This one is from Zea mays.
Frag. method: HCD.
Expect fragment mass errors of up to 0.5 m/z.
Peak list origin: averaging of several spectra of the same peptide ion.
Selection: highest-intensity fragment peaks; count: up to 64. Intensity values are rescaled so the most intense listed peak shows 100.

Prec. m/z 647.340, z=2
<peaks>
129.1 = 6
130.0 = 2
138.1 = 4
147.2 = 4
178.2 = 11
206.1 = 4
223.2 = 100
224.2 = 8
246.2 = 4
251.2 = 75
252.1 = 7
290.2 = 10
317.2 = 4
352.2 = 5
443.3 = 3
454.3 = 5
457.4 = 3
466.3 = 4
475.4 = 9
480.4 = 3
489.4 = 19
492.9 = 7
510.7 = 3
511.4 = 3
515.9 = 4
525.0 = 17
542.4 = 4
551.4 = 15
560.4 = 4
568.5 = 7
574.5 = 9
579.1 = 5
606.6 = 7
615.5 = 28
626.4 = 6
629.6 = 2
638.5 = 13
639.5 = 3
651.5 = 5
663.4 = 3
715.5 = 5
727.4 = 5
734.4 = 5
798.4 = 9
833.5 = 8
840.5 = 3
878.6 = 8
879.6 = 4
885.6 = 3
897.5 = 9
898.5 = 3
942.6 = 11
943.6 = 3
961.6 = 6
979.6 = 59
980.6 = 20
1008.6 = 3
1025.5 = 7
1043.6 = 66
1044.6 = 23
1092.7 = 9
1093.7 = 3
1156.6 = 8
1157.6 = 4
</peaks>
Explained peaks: 129.1: y1-H2O, 147.2: y1, 223.2: a2, 246.2: y2, 251.2: b2, 290.2: b6^2+, 317.2: y3, 352.2: b3, 443.3: y9^2+, 454.3: y4, 466.3: b5, 489.4: b10^2+, 511.4: y5, 525.0: b11^2+, 551.4: y6-NH3 or a6, 568.5: y6, 574.5: b12^2+, 638.5: prec-H2O^2+, 715.5: y7, 840.5: b9, 885.6: y9, 942.6: y10, 943.6: y10 isotope, 1025.5: y11-H2O, 1043.6: y11, 1044.6: y11 isotope, 1156.6: y12, 1157.6: y12 isotope
Candidates:
1. HITGGIM(ox)GGHAVK (99%)
Modifications: oxidation on M7
Intensity explained: 61%
Backbone bonds with an ion: 12 of 12
Order taken from the database: none